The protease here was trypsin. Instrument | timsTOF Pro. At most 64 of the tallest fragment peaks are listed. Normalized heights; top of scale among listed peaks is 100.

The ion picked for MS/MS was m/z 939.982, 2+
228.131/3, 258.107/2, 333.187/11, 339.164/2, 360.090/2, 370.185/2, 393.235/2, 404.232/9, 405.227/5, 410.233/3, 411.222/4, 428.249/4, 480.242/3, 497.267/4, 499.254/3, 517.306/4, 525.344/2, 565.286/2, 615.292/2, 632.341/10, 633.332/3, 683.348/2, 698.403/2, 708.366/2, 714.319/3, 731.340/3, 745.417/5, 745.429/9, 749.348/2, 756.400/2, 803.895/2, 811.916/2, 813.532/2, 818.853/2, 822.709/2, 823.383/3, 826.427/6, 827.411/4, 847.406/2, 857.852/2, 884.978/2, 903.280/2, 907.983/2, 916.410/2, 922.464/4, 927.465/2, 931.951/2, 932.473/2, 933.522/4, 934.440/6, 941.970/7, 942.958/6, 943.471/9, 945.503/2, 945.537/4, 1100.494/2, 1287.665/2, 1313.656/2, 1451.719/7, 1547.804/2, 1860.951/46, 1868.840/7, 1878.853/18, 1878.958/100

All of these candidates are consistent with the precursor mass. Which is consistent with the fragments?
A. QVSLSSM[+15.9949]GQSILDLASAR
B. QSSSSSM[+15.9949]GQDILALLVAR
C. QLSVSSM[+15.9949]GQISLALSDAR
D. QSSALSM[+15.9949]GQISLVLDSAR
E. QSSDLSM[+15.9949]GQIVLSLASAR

Choice A (QVSLSSM[+15.9949]GQSILDLASAR).

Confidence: very strong, 99%
Peak assignments: b2 at 228.131, y3 at 333.187, y4 at 404.232, b4-H2O at 410.233, b4-NH3 at 411.222, b4 at 428.249, b5-H2O at 497.267, y5 at 517.306, y6 at 632.341, b7-H2O at 731.340, y7 at 745.417, b7 at 749.348, y16^2 at 826.427, p-CH4SO^2 at 907.983, b9-H2O at 916.410, b9 at 934.440, y9 at 945.537, y14 at 1451.719, y15-NH3 at 1547.804, p at 1878.958